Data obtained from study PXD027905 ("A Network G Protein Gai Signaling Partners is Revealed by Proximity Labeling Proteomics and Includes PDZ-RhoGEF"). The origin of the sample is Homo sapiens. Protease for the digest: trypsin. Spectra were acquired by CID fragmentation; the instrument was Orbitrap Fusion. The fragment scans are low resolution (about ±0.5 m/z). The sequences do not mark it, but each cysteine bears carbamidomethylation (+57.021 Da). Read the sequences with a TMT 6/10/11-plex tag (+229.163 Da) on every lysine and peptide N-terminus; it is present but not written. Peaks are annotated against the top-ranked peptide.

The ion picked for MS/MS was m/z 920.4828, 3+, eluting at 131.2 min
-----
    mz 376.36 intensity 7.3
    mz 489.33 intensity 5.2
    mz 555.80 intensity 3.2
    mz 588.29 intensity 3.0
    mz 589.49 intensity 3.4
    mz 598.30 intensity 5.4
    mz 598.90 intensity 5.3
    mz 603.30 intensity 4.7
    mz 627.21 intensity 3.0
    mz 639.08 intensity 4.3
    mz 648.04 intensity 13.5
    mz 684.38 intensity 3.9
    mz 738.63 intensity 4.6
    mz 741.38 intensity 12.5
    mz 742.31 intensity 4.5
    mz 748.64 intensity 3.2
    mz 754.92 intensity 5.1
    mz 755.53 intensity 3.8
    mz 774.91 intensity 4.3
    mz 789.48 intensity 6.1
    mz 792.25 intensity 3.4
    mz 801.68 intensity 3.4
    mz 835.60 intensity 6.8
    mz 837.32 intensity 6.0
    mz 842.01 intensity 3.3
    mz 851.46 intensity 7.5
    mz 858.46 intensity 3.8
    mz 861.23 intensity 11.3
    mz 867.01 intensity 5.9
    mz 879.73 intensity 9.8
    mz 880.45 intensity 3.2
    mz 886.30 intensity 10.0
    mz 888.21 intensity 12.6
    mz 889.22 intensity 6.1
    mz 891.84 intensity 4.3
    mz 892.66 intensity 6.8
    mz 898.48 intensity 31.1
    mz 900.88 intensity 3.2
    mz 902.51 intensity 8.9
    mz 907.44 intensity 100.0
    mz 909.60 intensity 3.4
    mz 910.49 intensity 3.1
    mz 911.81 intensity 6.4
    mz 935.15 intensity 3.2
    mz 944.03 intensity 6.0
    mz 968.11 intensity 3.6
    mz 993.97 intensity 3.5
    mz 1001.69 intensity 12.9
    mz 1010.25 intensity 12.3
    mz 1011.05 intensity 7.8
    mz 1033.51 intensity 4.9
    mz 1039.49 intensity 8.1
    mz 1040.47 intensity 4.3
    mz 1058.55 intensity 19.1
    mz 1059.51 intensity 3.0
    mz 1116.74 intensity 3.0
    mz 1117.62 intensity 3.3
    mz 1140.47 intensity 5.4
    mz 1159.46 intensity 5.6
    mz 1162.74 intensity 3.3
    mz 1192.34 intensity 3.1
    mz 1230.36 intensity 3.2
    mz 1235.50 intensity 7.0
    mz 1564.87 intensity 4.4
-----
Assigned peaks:
376.36,y(1)
489.33,y(2)
603.30,y(3)
789.48,y(4)
1058.55,y(7)
648.04,y(9) 2+
754.92,y(11) 2+
861.23,y(13) 2+
1010.25,y(16) 2+
1230.36,y(20) 2+
741.38,b(5)
1039.49,b(8)
1564.87,b(13)
851.46,b(14) 2+
879.73,b(15) 2+
888.21,y(14)-NH3 2+
1001.69,y(6) or y(16)-NH3 2+
742.31,b(5) 13C
1059.51,y(7) 13C
Putative peptide: APEVN[+0.9840]LNAPDVDVHGPDWNLK
Conf.: 0.85
Competing matches: none
Modified residues: deamidation on N5; Calculated monoisotopic mass: 2758.4332 Da; Mass error: -2.4 ppm; Matched intensity: 33%; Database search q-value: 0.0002; From protein: Neuroblast differentiation-associated protein AHNAK (AHNAK, Q09666); Residues: 3453-3473; Taxon: Homo sapiens; Observed mass: 2758.427 Da